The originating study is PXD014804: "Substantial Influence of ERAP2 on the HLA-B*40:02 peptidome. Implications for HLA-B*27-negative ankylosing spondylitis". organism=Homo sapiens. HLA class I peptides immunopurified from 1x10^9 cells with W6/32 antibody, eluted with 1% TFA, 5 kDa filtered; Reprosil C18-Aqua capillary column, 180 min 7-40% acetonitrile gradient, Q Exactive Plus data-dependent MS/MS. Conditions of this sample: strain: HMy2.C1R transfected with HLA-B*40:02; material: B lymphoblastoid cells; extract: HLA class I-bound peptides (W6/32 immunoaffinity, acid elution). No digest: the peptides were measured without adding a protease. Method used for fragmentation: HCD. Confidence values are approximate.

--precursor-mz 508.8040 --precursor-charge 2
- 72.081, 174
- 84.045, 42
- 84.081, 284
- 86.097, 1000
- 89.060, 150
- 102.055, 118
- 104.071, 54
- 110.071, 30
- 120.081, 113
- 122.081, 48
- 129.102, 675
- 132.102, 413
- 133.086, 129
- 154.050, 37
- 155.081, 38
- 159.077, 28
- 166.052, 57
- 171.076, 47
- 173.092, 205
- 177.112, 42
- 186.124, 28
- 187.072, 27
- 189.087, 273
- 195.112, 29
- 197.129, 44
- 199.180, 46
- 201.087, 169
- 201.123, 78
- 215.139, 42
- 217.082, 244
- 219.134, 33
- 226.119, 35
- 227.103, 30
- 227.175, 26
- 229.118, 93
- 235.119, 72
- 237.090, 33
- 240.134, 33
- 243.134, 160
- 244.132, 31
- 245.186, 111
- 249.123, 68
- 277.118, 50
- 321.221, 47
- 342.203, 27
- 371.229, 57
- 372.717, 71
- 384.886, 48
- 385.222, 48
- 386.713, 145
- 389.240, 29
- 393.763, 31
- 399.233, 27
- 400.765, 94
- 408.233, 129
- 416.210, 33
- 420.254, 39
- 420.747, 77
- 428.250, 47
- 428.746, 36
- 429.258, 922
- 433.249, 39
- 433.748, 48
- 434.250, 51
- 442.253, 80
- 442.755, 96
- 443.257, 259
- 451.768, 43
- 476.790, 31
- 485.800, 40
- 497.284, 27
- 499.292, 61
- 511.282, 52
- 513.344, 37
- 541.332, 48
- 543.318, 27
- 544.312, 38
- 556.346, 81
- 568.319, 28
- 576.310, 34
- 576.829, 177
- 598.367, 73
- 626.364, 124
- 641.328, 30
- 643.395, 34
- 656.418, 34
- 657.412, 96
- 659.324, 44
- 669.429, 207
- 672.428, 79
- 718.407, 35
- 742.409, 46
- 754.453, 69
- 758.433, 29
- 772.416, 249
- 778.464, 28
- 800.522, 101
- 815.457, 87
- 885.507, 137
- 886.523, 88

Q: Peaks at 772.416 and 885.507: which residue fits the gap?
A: A residue mass of 113.084, that of leucine or isoleucine (L/I), matches the observed gap of 113.091.

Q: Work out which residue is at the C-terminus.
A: Leucine or isoleucine [L/I].

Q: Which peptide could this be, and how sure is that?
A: SEKAKDLIL [99%]

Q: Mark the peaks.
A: y1 +L at 132.102, y2 +I at 245.186, y6 at 672.428, y7 +K at 800.522, y7²⁺ at 400.765, b2 +SE at 217.082, b4 +KA at 416.210, b5 +K at 544.312, b7 +DL at 772.416, b7²⁺ at 386.713, b8 +I at 885.507, b8²⁺ at 443.257, y2-H2O at 227.175, b6-H2O at 641.328, b8-H2O²⁺ at 434.250, a2 at 189.087, internal-DLI at 342.203, internal-AKDL at 428.250, imm(E-H2O) at 84.045, imm(K-NH3) at 84.081, imm(L/I) at 86.097, imm(E) at 102.055

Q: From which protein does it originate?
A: Serine/threonine-protein kinase 38 (STK38, Q15208), residues 350 to 358 (shared; other genes: 1).

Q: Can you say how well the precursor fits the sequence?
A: With a calculated m/z of 508.8030, the error comes to +2.1 ppm.

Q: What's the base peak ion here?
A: m/z 86.097: imm(L/I), the immonium ion of leucine or isoleucine.

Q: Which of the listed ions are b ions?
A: b2, b4, b5, b7 and b8.